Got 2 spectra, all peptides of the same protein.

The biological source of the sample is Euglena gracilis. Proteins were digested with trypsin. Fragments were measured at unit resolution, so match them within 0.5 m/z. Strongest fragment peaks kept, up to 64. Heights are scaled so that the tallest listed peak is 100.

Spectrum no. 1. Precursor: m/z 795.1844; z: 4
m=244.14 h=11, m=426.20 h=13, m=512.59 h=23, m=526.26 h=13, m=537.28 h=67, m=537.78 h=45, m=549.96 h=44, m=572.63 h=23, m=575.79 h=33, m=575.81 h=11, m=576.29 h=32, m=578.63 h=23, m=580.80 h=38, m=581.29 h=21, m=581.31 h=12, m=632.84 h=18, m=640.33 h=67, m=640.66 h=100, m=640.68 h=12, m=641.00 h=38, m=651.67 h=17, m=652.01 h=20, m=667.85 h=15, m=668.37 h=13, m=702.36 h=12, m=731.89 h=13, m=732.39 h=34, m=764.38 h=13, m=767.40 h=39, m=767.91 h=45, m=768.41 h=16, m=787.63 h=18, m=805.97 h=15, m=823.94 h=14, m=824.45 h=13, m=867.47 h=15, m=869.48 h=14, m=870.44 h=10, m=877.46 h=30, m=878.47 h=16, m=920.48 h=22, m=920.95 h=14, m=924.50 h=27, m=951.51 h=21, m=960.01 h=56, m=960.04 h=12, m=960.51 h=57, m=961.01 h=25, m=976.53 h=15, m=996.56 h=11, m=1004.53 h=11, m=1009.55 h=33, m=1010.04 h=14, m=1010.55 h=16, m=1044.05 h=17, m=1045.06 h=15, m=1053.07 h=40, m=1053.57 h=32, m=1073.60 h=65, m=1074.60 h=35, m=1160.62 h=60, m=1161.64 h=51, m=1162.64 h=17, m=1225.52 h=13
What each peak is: 244.14 [y2] | 764.38 [y7] | 877.46 [y8] | 976.53 [y9] | 1073.60 [y10] | 537.28 [y10^2] | 1160.62 [y11] | 580.80 [y11^2] | 526.26 [b10^2] | 575.79 [b11^2] | 732.39 [b14^2] | 767.40 [b15^2] | 823.94 [b16^2] | 549.96 [b16^3] | 867.47 [b17^2] | 924.50 [b18^2] | 960.51 [b19^2] | 640.66 [b19^3] | 1009.55 [b20^2] | 1053.07 [b21^2] | 920.48 [b9-18] | 1044.05 [b21-18^2] | 426.20 [b4-17 or b8^2] | 878.47 [y8 iso1] | 1074.60 [y10 iso1] | 1161.64 [y11 iso1]
Leading candidate: SNLKEHAASLVIAQALSNAVSPVLNTSFAPK
How sure: very strong

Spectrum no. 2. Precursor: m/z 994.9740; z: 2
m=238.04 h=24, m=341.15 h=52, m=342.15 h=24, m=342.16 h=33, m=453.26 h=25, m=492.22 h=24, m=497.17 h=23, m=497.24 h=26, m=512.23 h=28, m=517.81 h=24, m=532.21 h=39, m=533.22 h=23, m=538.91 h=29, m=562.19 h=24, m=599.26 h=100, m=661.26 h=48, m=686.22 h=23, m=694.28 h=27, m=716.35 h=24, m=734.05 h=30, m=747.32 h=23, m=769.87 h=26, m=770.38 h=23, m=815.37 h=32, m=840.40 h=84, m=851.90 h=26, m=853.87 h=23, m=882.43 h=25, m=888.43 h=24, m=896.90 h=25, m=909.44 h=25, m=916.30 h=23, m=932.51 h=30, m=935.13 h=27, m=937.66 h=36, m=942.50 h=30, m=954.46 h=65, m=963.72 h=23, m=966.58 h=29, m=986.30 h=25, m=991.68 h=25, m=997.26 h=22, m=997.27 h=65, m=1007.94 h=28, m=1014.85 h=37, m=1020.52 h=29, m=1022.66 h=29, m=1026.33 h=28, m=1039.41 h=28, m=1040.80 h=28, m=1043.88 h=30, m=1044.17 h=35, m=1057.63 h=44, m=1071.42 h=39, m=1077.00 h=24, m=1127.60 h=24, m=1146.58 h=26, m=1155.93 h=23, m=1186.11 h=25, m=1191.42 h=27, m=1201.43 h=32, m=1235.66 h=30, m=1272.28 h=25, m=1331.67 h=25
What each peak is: 512.23 [y4] | 599.26 [y5] | 840.40 [y8] | 954.46 [y9] | 937.66 [y17^2] | 532.21 [b5] | 661.26 [b6] | 888.43 [b8] | 341.15 [a4] | 747.32 [a7]
Leading candidate: DGPVYENIFNAGISSFMK
How sure: very strong

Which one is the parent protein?
Ubiquinol-cytochrome-c reductase complex core protein 2, mitochondrial (P43265).

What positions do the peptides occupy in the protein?
DGPVYENIFNAGISSFMK (83-100), SNLKEHAASLVIAQALSNAVSPVLNTSFAPK (316-346).

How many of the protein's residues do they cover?
The peptides cover 49 of the 474 residues, i.e. 10%.